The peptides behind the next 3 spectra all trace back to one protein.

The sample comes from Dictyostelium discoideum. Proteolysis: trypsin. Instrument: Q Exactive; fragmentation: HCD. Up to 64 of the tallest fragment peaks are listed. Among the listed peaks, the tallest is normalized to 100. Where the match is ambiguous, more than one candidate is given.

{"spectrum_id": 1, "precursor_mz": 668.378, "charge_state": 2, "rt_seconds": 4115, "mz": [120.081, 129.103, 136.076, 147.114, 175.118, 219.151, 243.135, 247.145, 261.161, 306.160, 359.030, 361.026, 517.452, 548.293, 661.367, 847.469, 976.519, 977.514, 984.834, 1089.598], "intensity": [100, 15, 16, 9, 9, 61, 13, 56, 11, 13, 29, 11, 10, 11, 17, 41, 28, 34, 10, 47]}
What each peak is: 175.12 -> y1+ +R | 306.16 -> y2+ +M | 548.29 -> y4+ +LE | 661.37 -> y5+ +L | 847.47 -> y7+ +SV | 976.52 -> y8+ +E | 1089.60 -> y9+ +L | 247.15 -> b2+ +VF | 219.15 -> a2+ | 243.14 -> internal LE | 261.16 -> internal FL | 120.08 -> imm F | 977.51 -> y8+ isotope
Best hit: VFLESVLLEMR, firm

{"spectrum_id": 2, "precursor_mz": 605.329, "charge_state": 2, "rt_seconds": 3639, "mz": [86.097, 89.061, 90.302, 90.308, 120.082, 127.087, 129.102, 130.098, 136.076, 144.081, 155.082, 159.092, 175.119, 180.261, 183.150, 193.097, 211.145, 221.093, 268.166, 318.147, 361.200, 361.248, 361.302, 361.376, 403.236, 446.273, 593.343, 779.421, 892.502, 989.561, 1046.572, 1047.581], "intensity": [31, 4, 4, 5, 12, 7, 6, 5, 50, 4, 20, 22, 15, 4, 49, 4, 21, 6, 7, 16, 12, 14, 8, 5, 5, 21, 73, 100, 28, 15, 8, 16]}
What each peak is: 175.12 -> y1+ +R | 446.27 -> y4+ +SAL | 593.34 -> y5+ +F | 779.42 -> y6+ +W | 892.50 -> y7+ +L | 989.56 -> y8+ +P | 1046.57 -> y9+ +G | 221.09 -> b2+ +YG | 318.15 -> b3+ +P | 193.10 -> a2+ | 127.09 -> internal GP-CO | 155.08 -> internal GP | 183.15 -> internal PL-CO | 211.15 -> internal PL | 268.17 -> internal GPL | 86.10 -> imm L/I | 120.08 -> imm F | 136.08 -> imm Y | 159.09 -> imm W
Best hit: YGPLWFSALR, firm

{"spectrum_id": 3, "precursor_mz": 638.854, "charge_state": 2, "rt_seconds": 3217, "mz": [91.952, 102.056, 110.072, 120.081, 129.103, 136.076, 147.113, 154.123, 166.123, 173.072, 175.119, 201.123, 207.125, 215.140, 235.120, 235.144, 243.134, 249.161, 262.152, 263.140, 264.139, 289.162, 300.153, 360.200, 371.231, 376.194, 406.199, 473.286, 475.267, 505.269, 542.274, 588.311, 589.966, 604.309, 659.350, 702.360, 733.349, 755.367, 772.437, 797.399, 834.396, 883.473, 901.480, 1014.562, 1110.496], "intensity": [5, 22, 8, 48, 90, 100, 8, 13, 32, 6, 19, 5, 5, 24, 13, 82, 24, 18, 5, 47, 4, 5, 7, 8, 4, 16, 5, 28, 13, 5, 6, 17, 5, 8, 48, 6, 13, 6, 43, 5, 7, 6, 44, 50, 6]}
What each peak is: 175.12 -> y1+ +R | 289.16 -> y2+ +N | 360.20 -> y3+ +A | 473.29 -> y4+ +L | 588.31 -> y5+ +D | 659.35 -> y6+ +A | 772.44 -> y7+ +L | 901.48 -> y8+ +E | 1014.56 -> y9+ +L | 263.14 -> b2+ +VY | 505.27 -> b4+ +LE | 883.47 -> y8-H2O+ | 235.14 -> a2+ | 215.14 -> internal LE-CO | 243.13 -> internal LE | 406.20 -> internal YLE | 102.06 -> imm E | 136.08 -> imm Y
Best hit: VYLELADLANR, firm

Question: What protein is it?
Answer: TPR-containing protein DDB_G0280363 (DDB_G0280363, Q54VF4).

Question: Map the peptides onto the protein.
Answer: VYLELADLANR (771-781), YGPLWFSALR (939-948), VFLESVLLEMR (1086-1096).

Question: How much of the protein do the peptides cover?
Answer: 32/1304 residues (2%).